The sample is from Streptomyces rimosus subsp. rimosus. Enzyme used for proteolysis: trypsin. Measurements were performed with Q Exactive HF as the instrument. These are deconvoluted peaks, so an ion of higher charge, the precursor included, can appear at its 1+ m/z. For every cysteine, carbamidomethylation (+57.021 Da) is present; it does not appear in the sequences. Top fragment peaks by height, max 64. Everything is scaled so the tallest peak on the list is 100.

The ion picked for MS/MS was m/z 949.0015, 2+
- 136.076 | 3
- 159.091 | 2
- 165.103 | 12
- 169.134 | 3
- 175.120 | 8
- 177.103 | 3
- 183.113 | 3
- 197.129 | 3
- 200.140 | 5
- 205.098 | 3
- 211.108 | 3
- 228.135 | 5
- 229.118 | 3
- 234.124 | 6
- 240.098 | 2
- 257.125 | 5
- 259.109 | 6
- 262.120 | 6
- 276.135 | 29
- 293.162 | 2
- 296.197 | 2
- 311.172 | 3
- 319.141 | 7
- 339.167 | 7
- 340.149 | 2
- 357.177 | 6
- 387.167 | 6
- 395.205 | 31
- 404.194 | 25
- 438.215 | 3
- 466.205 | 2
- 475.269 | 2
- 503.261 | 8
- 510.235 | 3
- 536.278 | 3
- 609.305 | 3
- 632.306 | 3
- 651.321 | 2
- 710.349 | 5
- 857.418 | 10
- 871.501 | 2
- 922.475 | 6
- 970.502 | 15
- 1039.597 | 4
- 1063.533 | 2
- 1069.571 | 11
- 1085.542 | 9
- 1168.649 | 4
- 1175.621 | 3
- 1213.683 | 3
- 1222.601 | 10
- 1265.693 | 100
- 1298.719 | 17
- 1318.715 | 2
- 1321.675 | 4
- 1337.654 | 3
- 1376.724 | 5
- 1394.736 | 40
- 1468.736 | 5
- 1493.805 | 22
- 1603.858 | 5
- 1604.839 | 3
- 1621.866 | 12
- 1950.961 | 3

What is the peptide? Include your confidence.
FQQVEPVVLFTVDGYR - fairly high, 90%

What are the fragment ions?
1265.693 y11+
1394.736 y12+
395.205 y3+
276.135 b2+
404.194 b3+
1493.805 y13+
970.502 y8+
1621.866 y14+
1069.571 y9+
857.418 y7+
503.261 b4+
175.120 y1+
339.167 QVE-H2O internal
387.167 b3-NH3+
259.109 b2-NH3+
357.177 QVE internal
710.349 y6+
228.135 QV internal
1376.724 y12-H2O+
200.140 QV-CO internal
1603.858 y14-H2O+
257.125 QQ internal
1168.649 y10+
1604.839 y14-NH3+
510.235 y4+
169.134 PV-CO internal
229.118 VE internal
197.129 PV internal
136.076 imm Y
609.305 y5+
632.306 b5+
211.108 VE-H2O internal
296.197 PVV internal
475.269 a4+

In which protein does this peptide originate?
Acetyl-coenzyme A synthetase (acsA4, A0ABY3ZBS0), residues 202 to 217.

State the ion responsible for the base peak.
The peak at m/z 1265.693 comes from y11+, that is, the last 11 residues (PVVLFTVDGYR), charge 1+.